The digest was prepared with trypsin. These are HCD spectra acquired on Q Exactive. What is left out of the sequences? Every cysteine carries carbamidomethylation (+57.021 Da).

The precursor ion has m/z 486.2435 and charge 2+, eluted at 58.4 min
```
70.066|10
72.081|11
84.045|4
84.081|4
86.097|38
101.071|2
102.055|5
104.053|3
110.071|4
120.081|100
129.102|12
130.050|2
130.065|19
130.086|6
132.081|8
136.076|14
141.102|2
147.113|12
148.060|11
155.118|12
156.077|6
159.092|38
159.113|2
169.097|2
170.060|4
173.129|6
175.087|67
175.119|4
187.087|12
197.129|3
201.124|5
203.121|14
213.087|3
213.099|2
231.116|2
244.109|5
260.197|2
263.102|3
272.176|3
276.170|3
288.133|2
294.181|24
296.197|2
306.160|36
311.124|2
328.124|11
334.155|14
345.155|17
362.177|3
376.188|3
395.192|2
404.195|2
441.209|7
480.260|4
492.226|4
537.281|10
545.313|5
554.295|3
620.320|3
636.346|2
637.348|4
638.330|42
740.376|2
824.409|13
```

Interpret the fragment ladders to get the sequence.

A precursor at m/z 486.2435 with charge 2+ means a neutral mass of 970.472 Da.

With water plus a proton (19.018) as the starting point, the y ladder from the C-terminus reads:
y1 147.113: +128.095 = K
y2 294.181: +147.068 = F
y3 480.260: +186.079 = W
y4 537.281: +57.021 = G
y5 638.330: +101.049 = T
y6 824.409: +186.079 = W
What remains between the final y ion and the whole peptide (MH+)? 147.07 = F

The b ladder begins at 1.007 (a proton) and is read from the N-terminus:
b2 334.155: +333.148 = maybe F + W; order not shown
b4 492.226: +158.071 = maybe A + S, or G + T; order not shown
Step from the final b ion to the whole peptide (MH+ - H2O): 461.24 = a stretch of undetermined residues

Peptide matched to the spectrum: FWTGWFK, computed mass 970.470 Da.

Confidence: 0.99
Peak labels:
mz,ion
147.113,y1
294.181,y2
480.260,y3
537.281,y4
638.330,y5
824.409,y6
334.155,b2
492.226,b4
129.102,y1-18
130.086,y1-17
276.170,y2-18
620.320,y5-18
404.195,y6-17^2
306.160,a2
244.109,GW internal
288.133,WT internal
345.155,WTG internal
84.081,imm(K-17)
120.081,imm(F)
159.092,imm(W)